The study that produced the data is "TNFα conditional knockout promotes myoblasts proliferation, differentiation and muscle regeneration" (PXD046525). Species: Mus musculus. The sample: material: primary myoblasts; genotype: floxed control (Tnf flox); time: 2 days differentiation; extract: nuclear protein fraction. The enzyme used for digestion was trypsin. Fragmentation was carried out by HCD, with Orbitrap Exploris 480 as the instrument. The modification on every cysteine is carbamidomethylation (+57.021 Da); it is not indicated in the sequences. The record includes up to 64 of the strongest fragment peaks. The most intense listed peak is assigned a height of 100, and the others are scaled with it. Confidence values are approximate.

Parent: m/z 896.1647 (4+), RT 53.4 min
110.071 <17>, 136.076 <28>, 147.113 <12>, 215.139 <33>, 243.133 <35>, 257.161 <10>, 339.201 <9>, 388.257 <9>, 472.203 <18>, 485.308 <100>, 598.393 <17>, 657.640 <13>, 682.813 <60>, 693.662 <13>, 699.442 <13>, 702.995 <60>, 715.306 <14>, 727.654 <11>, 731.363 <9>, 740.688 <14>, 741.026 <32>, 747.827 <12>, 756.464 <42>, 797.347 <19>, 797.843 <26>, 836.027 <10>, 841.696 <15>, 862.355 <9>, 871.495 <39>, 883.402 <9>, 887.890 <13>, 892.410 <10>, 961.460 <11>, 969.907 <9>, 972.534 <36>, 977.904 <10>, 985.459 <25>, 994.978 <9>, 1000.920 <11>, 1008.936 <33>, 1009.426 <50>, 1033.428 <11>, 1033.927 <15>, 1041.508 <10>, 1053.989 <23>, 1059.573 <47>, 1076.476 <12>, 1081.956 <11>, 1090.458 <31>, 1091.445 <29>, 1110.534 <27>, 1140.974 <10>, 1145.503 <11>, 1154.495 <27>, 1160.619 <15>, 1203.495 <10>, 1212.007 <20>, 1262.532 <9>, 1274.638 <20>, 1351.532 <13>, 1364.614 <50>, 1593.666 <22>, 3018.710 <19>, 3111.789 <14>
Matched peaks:
- y1, 147.11
- y3, 388.26
- y4, 485.31
- y5, 598.39
- y6, 699.44
- y7, 756.46
- y8, 871.50
- y9, 972.53
- y10, 1059.57
- y11, 1160.62
- y12, 1274.64
- y18²⁺, 994.98
- b2, 243.13
- b4, 472.20
- b14, 1593.67
- b14²⁺, 797.35
- b18²⁺, 1008.94
- b19²⁺, 1090.46
- b20²⁺, 1154.50
- b22³⁺, 841.70
- y2-H2O, 257.16
- b19-NH3²⁺, 1081.96
- b20-H2O²⁺, 1145.50
- a2, 215.14
- internal-PLQ, 339.20
- internal-PPDNYQ, 715.31
- imm. H, 110.07
- imm. Y, 136.08
- b14²⁺ isotope, 797.84
Top candidate: LENDLFGPHDCSHAPPDNYQNTSTDGTLPLQK (0.99)
Chemical formula: C153H229N43O55S | Theoretical neutral mass: 3580.6165 Da | Precursor error: +3.7 ppm | Intensity explained: 52% | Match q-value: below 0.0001 | From protein: Exosome complex component 10 (Exosc10, P56960) | Species: Mus musculus | Precursor neutral mass: 3580.630 Da | Order not shown by the fragments: L1-E2, N3-D4, L5-A14, P15-N18, L30-Q31